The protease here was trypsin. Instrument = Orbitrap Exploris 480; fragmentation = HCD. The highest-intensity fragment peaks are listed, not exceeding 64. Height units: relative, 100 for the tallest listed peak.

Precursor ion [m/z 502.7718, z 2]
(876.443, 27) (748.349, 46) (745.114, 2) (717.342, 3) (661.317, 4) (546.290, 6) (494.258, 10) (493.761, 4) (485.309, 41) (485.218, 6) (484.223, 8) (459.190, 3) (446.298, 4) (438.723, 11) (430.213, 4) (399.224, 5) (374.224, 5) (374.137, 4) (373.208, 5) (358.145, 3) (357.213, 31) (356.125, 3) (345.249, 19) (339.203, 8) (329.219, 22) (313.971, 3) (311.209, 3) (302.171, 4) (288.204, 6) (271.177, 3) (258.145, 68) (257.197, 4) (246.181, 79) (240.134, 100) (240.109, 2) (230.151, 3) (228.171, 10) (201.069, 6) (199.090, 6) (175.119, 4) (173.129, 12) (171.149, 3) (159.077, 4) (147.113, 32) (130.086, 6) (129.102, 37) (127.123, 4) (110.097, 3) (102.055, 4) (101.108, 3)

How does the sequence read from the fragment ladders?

A precursor at m/z 502.7718 with charge 2+ means a neutral mass of 1003.529 Da.

Stepping through the y ions from the C-terminus, beginning from water plus a proton (19.018):
y1 175.119: +156.101 = R
y2 288.204: +113.085 = L/I
y4 546.290: +258.086 = perhaps E + E
y5 661.317: +115.027 = D
y6 748.349: +87.032 = S
y7 876.443: +128.094 = K
MH+ exceeds the last y ion by 128.09, corresponding to K

b series read N-terminus first; origin at a proton (1.007):
b2 257.197: +256.190 = perhaps K + K
b? 717.342: +460.145 = an unread stretch
Subtract the last b ion from the whole peptide (MH+, less water): 269.18 = tentatively L/I + R, order unknown

Partial sequence: KKSD[258.086 Da]LR. Read L as L or I.

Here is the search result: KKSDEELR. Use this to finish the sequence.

Gap 258.086 -> EE (258.085)
Its calculated mass is 1003.530 Da, and the precursor gives 1003.529.

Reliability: high
Explained peaks: {"y1": 175.119, "y2": 288.204, "y4": 546.290, "y5": 661.317, "y6": 748.349, "y7": 876.443, "y7 2+": 438.723, "b2": 257.197, "b6": 717.342, "y2-NH3": 271.177, "y7-NH3 2+": 430.213, "a1": 101.108, "prec-H2O 2+": 493.761, "prec-NH3 2+": 494.258, "E immonium": 102.055}